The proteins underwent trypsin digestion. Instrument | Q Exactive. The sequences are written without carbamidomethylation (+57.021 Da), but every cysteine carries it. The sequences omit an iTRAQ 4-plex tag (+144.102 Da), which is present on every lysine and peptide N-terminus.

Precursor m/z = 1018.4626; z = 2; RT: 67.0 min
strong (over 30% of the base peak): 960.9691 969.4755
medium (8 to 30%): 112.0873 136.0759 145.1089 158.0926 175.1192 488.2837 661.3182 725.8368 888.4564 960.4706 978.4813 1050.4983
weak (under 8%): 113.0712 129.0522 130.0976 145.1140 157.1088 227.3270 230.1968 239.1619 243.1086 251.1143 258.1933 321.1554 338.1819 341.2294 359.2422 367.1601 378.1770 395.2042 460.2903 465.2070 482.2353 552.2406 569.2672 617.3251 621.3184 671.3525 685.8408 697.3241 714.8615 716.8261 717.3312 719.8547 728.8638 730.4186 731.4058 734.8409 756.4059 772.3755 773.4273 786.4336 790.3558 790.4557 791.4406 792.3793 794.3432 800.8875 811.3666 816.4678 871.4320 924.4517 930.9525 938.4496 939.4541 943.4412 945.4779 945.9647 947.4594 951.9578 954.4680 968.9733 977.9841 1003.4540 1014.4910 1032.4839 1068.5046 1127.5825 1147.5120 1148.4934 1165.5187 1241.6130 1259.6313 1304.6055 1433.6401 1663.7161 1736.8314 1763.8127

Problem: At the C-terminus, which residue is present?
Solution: It is arginine (R).

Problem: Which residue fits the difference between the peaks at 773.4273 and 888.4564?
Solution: Difference 115.0291, in line with aspartate (D) (residue mass 115.0269).

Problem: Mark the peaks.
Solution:
ion	m/z
y1	175.1192
y2	338.1819
y3	395.2042
y4	482.2353
y5	569.2672
y6	697.3241
y7	811.3666
y8	924.4517
b1	258.1933
b2	359.2422
b3	488.2837
b4	617.3251
b5	773.4273
b6	888.4564
b7	945.4779
y1-H2O	157.1088
y1-NH3	158.0926
y2-NH3	321.1554
y3-NH3	378.1770
y4-NH3	465.2070
y5-NH3	552.2406
y7-NH3	794.3432
y10-H3PO4	1050.4983
y11-H3PO4	1165.5187
y12-H3PO4++	661.3182
y13-H3PO4++	725.8368
y14-H3PO4++	790.3558
b2-H2O	341.2294
b5-NH3	756.4059
b6-NH3	871.4320
b8-H3PO4	1014.4910
b9-H3PO4	1127.5825
b10-H3PO4	1241.6130
b10-H3PO4++	621.3184
b12-H3PO4++	728.8638
b13-H3PO4++	772.3755
b14-H3PO4++	800.8875
a1	230.1968
a3	460.2903
precursor-H3PO4++	969.4755
internal-NQ	243.1086
R-NH3 immonium	112.0873
Y immonium	136.0759
tag ion	145.1089

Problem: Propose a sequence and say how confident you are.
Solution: LTEERDGS(ph)LNQSSGYR [confident, 99%]

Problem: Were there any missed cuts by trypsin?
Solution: 1, after R5.